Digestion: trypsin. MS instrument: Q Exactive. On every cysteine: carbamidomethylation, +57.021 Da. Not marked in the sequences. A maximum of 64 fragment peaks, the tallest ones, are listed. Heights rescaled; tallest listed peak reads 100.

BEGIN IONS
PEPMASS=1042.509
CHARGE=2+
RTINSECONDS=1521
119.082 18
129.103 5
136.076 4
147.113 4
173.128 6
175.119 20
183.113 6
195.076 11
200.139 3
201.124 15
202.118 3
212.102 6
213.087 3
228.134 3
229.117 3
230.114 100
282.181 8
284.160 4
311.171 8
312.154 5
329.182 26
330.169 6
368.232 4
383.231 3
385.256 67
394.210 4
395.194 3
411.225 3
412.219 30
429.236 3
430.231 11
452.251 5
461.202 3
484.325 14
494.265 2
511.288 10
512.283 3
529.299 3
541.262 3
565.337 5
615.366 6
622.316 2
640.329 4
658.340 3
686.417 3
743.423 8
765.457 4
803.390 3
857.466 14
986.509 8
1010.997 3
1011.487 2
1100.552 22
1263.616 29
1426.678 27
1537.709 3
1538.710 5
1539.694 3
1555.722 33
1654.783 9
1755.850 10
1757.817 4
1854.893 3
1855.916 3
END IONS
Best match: TQVTVEYFNENGAM(+15.99)VPIR (prob. 99%)
PTMs: oxidation on M14; Theoretical neutral mass: 2083.0044 Da; Intensity explained: 73%; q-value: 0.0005; Measured neutral mass: 2083.003 Da; Residues the ladder does not order: T1-Q2, F8-M14, P16-I17
What each peak is:
* 175.119 = y1
* 385.256 = y3
* 484.325 = y4
* 1263.616 = y11
* 1426.678 = y12
* 1555.722 = y13
* 1654.783 = y14
* 1755.850 = y15
* 1854.893 = y16
* 230.114 = b2
* 329.182 = b3
* 430.231 = b4
* 529.299 = b5
* 658.340 = b6
* 368.232 = y3-NH3
* 1537.709 = y13-H2O
* 212.102 = b2-H2O
* 213.087 = b2-NH3
* 311.171 = b3-H2O
* 312.154 = b3-NH3
* 412.219 = b4-H2O
* 511.288 = b5-H2O
* 640.329 = b6-H2O
* 803.390 = b7-H2O
* 202.118 = a2
* 173.128 = internal-VT-CO
* 183.113 = internal-VT-H2O
* 200.139 = internal-QV-CO
* 201.124 = internal-VT
* 228.134 = internal-QV
* 229.117 = internal-VE
* 429.236 = internal-VTVE
* 136.076 = immonium Y